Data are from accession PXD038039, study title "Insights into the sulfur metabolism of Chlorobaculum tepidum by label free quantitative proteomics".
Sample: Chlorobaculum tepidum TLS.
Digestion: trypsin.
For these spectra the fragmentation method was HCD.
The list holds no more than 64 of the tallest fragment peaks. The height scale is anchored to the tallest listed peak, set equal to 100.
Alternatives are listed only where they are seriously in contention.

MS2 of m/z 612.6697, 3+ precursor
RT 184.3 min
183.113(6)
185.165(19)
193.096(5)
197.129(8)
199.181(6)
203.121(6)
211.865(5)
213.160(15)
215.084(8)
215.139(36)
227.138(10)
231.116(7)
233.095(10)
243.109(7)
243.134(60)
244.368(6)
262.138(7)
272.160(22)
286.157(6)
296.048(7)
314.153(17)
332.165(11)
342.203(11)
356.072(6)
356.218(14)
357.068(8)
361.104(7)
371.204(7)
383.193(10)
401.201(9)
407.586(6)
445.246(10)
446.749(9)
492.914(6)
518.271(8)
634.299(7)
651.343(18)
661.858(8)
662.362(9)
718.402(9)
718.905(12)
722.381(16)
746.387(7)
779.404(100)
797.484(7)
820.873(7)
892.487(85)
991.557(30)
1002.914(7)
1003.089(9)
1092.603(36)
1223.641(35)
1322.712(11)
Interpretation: SALELVMTVIGAGGKFDK [99%]
PTMs: none
Theoretical neutral mass: 1834.9863 Da
Intensity explained: 81%
Stretches of unproven order: S1-L3, G13-F16, D17-K18
Explained peaks:
int LV-CO 185.17
int VM-CO 203.12
int LV 213.16
int MT-H2O 215.08
int LE-CO 215.14
int VM 231.12
int MT 233.10
int GAGG 243.11
int LE 243.13
y2 262.14
b3 272.16
int VMT-H2O 314.15
int VMT 332.17
int ELV 342.20
int LEL 356.22
b4-H2O 383.19
b4 401.20
int LVMT 445.25
y9++ 446.75
y6 651.34
y13++ 661.86
y13++ iso1 662.36
y14++ 718.40
y14++ iso1 718.91
y7 722.38
y8 779.40
y9 892.49
y10 991.56
y11 1092.60
y12 1223.64
y13 1322.71